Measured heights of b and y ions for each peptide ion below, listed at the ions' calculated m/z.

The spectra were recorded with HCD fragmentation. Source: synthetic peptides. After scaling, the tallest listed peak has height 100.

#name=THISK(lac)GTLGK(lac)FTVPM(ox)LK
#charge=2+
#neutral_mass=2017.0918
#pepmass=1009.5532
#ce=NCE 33
       mz    height Annotation
  147.113         5       y_1
  239.114       100       b_2
  260.197         8       y_2
  352.198        50       b_3
  407.232         5       y_3
  439.230         7       b_4
  504.285        79       y_4
  603.353         6       y_5
  611.349         3    y_10++
  639.346         9       b_5
  696.367         7       b_6
  704.401         6       y_6
  797.415         9       b_7
  851.470         5       y_7
  910.499         7       b_8
  967.521         6       b_9
 1108.607         5       y_9
 1167.637         8      b_10
 1314.705        10      b_11
 1379.760         6      y_12
 1415.753         5      b_12
 1514.821         9      b_13
 1579.876         4      y_13
 1666.908         6      y_14
 1779.992         3      y_15

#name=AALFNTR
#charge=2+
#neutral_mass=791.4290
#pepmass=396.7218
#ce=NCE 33
       mz    height Annotation
  143.081        18       b_2
  175.119        19       y_1
  256.166         3       b_3
  269.143         2     y_4++
  276.167         7       y_2
  390.210        37       y_3
  537.278       100       y_4
  650.362        57       y_5
  721.399        12       y_6

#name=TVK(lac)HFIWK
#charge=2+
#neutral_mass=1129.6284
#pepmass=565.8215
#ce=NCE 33
       mz    height Annotation
  147.113        68       y_1
  201.123        38       b_2
  333.192        91       y_2
  401.239        20       b_3
  446.276        24       y_3
  465.763        52     y_6++
  515.298        21     y_7++
  538.298        28       b_4
  593.345        41       y_4
  685.367        65       b_5
  730.404        65       y_5
  798.451        51       b_6
  930.520       100       y_6
  984.530         9       b_7
 1029.588         6       y_7

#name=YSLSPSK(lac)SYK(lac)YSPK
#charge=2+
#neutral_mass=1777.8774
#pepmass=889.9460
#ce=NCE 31
       mz    height Annotation
  147.113        14       y_1
  244.166        39       y_2
  251.103        52       b_2
  331.198        25       y_3
  364.187        13       b_3
  418.213         5     b_7++
  451.219        30       b_4
  494.261        24       y_4
  548.271         4       b_5
  572.798         5     y_8++
  616.314         4     y_9++
  664.840        92    y_10++
  708.356        50    y_11++
  835.420        13       b_7
  857.440        23       y_6
  922.452        13       b_8
  944.472        43       y_7
 1085.515        10       b_9
 1144.589        15       y_8
 1231.620        15       y_9
 1285.631         1      b_10
 1328.673       100      y_10
 1415.705        31      y_11
 1448.694         1      b_11
 1528.789         2      y_12